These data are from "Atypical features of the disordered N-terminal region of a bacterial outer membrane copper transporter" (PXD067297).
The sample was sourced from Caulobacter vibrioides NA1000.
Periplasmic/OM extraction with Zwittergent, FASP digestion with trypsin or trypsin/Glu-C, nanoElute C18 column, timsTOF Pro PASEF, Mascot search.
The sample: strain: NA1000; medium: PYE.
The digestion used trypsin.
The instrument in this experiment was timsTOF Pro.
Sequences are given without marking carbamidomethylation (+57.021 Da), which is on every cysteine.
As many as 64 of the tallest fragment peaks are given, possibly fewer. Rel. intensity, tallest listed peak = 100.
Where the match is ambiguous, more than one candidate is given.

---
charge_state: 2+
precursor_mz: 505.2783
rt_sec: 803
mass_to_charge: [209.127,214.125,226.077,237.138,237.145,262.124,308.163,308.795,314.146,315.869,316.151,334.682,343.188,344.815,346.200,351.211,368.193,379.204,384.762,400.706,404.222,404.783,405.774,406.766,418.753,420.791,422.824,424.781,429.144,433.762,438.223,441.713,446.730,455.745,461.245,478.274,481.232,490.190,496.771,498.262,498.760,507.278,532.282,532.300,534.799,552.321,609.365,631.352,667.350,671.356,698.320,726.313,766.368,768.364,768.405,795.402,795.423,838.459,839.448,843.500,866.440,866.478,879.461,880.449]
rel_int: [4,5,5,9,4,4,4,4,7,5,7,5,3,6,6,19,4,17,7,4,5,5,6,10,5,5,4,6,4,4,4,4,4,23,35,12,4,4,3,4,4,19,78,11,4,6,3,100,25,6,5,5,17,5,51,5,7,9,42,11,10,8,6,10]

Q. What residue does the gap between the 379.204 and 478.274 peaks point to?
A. Observed difference: 99.070. Matching residue: valine (V). Residue mass: 99.068.

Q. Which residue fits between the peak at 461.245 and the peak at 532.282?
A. They sit 71.037 apart, and that matches alanine (A) (residue mass 71.037).

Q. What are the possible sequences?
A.
#1 VAAHVAGAASR	very high, 99%

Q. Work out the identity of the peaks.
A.
a4	351.211
b4	379.204
y4	404.222
y10 2+	455.745
y5	461.245
b5	478.274
p-NH3 2+	496.771
y6	532.282
y7	631.352
y8	768.405
y9	839.448

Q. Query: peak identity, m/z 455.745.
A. The peak at m/z 455.745 comes from y10 2+, that is, the last 10 residues (AAHVAGAASR), charge 2+.

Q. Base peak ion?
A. The peak at m/z 631.352 comes from y7, that is, the last 7 residues (VAGAASR), charge 1+.

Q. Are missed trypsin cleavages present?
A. No missed sites.

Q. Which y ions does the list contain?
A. y4, y5, y6, y7, y8, y9 and y10.